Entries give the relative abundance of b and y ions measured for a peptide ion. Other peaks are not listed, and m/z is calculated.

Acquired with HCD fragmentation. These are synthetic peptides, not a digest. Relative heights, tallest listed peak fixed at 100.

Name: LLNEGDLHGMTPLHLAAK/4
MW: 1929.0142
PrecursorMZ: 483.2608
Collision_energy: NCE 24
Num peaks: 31
147.113 7 y(1)
218.150 2 y(2)
227.175 45 b(2)
270.169 6 y(5)²⁺
289.187 3 y(3)
341.218 4 b(3)
375.237 16 y(7)²⁺
392.550 3 y(11)³⁺
402.271 7 y(4)
425.761 5 y(8)²⁺
430.245 21 y(12)³⁺
446.730 2 b(8)²⁺
470.261 2 b(4)
487.594 21 y(14)³⁺
519.792 14 y(10)²⁺
530.608 18 y(15)³⁺
539.330 11 y(5)
568.623 100 y(16)³⁺
588.321 13 y(11)²⁺
606.317 28 y(17)³⁺
642.309 4 b(6)
644.863 15 y(12)²⁺
652.414 3 y(6)
702.377 5 y(13)²⁺
730.888 80 y(14)²⁺
749.467 20 y(7)
795.409 35 y(15)²⁺
850.515 6 y(8)
852.430 16 y(16)²⁺
981.555 2 y(9)
1038.576 5 y(10)

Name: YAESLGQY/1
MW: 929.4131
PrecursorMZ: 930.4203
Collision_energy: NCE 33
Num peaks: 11
182.081 6 y(1)
235.108 100 b(2)
310.140 19 y(2)
364.150 42 b(3)
367.161 14 y(3)
451.182 44 b(4)
480.245 6 y(4)
564.266 15 b(5)
567.277 7 y(5)
621.288 7 b(6)
749.346 3 b(7)

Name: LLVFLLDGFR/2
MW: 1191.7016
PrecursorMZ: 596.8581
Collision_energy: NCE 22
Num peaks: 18
175.119 4 y(1)
227.175 100 b(2)
322.187 2 y(2)
326.244 41 b(3)
379.209 13 y(3)
434.240 3 y(7)²⁺
473.312 19 b(4)
483.774 31 y(8)²⁺
494.236 29 y(4)
540.316 3 y(9)²⁺
586.396 20 b(5)
607.320 49 y(5)
699.480 9 b(6)
720.404 38 y(6)
814.507 3 b(7)
867.472 79 y(7)
966.541 69 y(8)
1079.625 4 y(9)

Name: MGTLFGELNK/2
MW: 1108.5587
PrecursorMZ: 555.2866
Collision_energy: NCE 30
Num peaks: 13
147.113 12 y(1)
189.069 19 b(2)
261.156 18 y(2)
290.117 36 b(3)
374.240 12 y(3)
403.201 3 b(4)
410.732 3 y(7)²⁺
503.282 5 y(4)
560.304 55 y(5)
707.372 100 y(6)
820.456 32 y(7)
921.504 14 y(8)
978.525 42 y(9)

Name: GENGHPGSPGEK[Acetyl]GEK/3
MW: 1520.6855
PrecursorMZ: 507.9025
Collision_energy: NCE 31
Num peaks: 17
147.113 9 y(1)
187.071 44 b(2)
333.177 9 y(3)
393.703 69 y(7)²⁺
495.195 10 b(5)
503.282 21 y(4)
514.256 20 y(10)²⁺
582.786 11 y(11)²⁺
611.297 9 y(12)²⁺
632.325 7 y(5)
668.318 73 y(13)²⁺
689.346 35 y(6)
736.301 15 b(8)
786.399 41 y(7)
873.431 4 y(8)
930.453 9 y(9)
1027.505 100 y(10)

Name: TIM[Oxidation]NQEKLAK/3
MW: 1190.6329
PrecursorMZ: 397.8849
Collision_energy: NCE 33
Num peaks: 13
147.113 100 y(1)
215.139 20 b(2)
218.150 90 y(2)
331.234 53 y(3)
362.174 4 b(3)
415.740 19 y(7)²⁺
459.329 34 y(4)
489.258 55 y(8)²⁺
545.800 7 y(9)²⁺
588.372 36 y(5)
716.430 34 y(6)
830.473 44 y(7)
977.508 6 y(8)

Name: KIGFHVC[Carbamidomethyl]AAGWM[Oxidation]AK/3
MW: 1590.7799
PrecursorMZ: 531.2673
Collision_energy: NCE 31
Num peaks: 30
147.113 28 y(1)
218.150 26 y(2)
242.186 9 b(2)
292.171 39 b(5)²⁺
340.165 4 y(6)²⁺
341.705 14 b(6)²⁺
365.185 21 y(3)
421.721 23 b(7)²⁺
446.276 4 b(4)
455.699 16 y(8)²⁺
457.239 14 b(8)²⁺
492.758 9 b(9)²⁺
505.233 9 y(9)²⁺
521.269 9 b(10)²⁺
551.265 12 y(4)
573.763 42 y(10)²⁺
583.335 72 b(5)
608.286 49 y(5)
614.308 9 b(11)²⁺
647.297 9 y(11)²⁺
675.808 100 y(12)²⁺
679.323 47 y(6)
682.404 16 b(6)
687.826 5 b(12)²⁺
723.344 5 b(13)²⁺
732.350 89 y(13)²⁺
750.360 47 y(7)
910.391 58 y(8)
1009.459 18 y(9)
1041.530 4 b(10)

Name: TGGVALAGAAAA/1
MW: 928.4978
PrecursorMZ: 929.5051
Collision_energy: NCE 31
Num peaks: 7
386.203 93 b(5)
499.287 41 b(6)
570.325 32 b(7)
627.346 51 b(8)
698.383 100 b(9)
769.420 60 b(10)
840.457 41 b(11)

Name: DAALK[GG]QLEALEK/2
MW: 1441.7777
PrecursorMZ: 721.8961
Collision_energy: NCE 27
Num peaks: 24
147.113 24 y(1)
187.071 32 b(2)
258.108 94 b(3)
276.155 25 y(2)
371.193 28 b(4)
389.239 17 y(3)
460.277 32 y(4)
536.803 45 y(8)²⁺
589.319 34 y(5)
593.346 85 y(9)²⁺
613.330 31 b(5)
628.864 81 y(10)²⁺
664.383 17 y(11)²⁺
702.403 39 y(6)
741.389 11 b(6)
830.462 95 y(7)
854.473 10 b(7)
983.516 11 b(8)
1054.553 13 b(9)
1072.600 100 y(8)
1167.637 10 b(10)
1185.684 27 y(9)
1256.721 7 y(10)
1296.679 10 b(11)